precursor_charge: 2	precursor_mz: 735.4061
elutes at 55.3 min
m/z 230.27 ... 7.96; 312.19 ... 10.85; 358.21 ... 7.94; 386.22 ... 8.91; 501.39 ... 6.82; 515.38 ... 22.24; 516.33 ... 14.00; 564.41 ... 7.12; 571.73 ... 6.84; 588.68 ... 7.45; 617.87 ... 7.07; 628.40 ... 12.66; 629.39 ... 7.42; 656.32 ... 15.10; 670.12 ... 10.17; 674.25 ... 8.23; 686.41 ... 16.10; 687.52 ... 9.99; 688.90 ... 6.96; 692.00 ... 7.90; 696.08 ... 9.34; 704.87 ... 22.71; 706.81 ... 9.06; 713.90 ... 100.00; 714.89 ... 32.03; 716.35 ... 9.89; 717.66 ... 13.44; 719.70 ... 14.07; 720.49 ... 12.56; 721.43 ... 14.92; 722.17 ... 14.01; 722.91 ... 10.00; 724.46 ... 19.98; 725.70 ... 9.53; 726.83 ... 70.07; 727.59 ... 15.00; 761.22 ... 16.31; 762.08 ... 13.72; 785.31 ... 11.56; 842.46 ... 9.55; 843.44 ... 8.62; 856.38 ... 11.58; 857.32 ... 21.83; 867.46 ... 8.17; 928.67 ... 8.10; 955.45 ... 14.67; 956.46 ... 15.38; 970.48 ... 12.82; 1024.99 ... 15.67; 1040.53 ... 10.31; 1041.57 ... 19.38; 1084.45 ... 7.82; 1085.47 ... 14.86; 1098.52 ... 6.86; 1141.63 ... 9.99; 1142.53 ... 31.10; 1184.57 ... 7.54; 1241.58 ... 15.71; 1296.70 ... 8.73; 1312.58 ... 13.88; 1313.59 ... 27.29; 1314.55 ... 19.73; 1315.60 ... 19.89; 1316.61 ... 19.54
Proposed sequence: [TMT6plex]-GVEIC[Nethylmaleimide]IATPGR 99%
Modified residues: a TMT 6/10/11-plex tag on the N-terminus and N-ethylmaleimide on C5 | Molecular formula: C61[13C]4H109N16[15N]O19S | Bonds covered: 7 of 10 | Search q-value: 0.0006 | Residues whose order the peaks leave open: G1-V2, P9-R11
Interpreted peaks: 501.39 (y5); 842.46 (y7); 955.45 (y8); 1084.45 (y9); 386.22 (b2); 515.38 (b3); 628.40 (b4); 856.38 (b5); 1040.53 (b7); 1141.63 (b8); 312.19 (y3-17); 358.21 (a2); 726.83 (precursor-18^2+)

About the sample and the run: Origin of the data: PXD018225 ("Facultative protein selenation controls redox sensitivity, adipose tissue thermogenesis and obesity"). The material is from Mus musculus. The proteins underwent trypsin digestion. Instrument and fragmentation method: LTQ Orbitrap Velos, CID. The fragment scans are low resolution (about ±0.5 m/z).